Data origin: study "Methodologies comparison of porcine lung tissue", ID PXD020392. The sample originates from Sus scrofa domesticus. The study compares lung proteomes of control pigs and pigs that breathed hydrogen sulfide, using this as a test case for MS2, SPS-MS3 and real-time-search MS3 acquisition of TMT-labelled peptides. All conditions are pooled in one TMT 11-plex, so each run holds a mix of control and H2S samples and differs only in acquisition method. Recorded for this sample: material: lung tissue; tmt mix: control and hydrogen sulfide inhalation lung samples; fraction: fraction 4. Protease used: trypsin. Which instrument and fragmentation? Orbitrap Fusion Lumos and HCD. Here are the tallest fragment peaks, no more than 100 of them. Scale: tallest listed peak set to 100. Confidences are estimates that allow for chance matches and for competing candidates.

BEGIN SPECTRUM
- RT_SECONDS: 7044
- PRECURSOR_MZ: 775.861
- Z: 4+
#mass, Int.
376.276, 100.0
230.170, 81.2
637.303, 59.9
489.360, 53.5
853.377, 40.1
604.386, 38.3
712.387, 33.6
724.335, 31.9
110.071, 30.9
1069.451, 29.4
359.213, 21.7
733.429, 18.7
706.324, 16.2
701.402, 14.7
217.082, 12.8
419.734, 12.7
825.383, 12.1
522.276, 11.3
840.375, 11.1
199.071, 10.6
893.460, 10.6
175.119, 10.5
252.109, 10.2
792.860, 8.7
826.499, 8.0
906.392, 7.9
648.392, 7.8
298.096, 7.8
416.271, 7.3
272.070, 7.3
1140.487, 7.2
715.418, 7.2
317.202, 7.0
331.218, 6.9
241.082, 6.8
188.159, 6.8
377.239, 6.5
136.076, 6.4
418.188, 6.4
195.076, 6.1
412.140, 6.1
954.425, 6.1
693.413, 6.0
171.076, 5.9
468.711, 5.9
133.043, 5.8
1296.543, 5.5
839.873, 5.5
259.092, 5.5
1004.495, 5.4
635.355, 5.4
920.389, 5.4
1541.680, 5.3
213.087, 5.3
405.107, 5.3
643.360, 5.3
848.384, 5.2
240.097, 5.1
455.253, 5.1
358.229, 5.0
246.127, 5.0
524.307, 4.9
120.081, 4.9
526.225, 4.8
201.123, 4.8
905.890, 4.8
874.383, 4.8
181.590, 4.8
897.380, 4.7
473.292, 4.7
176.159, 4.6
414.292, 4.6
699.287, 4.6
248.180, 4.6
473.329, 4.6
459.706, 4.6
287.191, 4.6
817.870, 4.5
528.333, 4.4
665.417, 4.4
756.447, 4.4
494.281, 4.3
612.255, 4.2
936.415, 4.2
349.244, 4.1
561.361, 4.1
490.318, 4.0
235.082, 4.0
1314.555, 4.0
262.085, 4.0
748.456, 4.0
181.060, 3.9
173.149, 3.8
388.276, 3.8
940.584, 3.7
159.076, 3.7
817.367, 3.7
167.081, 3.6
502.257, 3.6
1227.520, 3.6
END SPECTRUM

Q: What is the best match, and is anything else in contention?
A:
- (tmt)-EYDSETDASSLNHC(cam)LQQC(cam)EDLK(tmt), probability 99%

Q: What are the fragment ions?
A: 376.276 -> y1+, 230.170 -> cleaved tag, 637.303 -> b3+, 489.360 -> y2+, 853.377 -> b5+, 604.386 -> y3+, 724.335 -> b4+, 110.071 -> immonium H, 1069.451 -> b7+, 359.213 -> b1+, 733.429 -> y4+, 706.324 -> b4-H2O+, 217.082 -> int(SE), 825.383 -> a5+, 522.276 -> b2+, 199.071 -> int(SE-H2O), 893.460 -> y5+, 252.109 -> int(NH), 298.096 -> int(HC(cam)), 1140.487 -> b8+, 715.418 -> y4-H2O+, 331.218 -> a1+, 136.076 -> immonium Y, 412.140 -> int(NHC(cam)), 954.425 -> b6+, 133.043 -> immonium C(cam), 1296.543 -> b10-H2O+, 839.873 -> b13++, 1004.495 -> y6-NH3+, 1541.680 -> b12+, 405.107 -> int(C(cam)ED), 201.123 -> int(SL), 494.281 -> a2+, 936.415 -> b6-H2O+, 1314.555 -> b10+, 159.076 -> int(AS), 502.257 -> y6-H2O++, 1227.520 -> b9+

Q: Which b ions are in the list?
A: b1, b2, b3, b4, b5, b6, b7, b8, b9, b10, b12 and b13.

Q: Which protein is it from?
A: Microtubule-actin cross-linking factor 1 (A0A4X1VUN3), residues 3514 to 3535; it is shared, with other genes numbering 50.

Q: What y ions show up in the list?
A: y1, y2, y3, y4 and y5.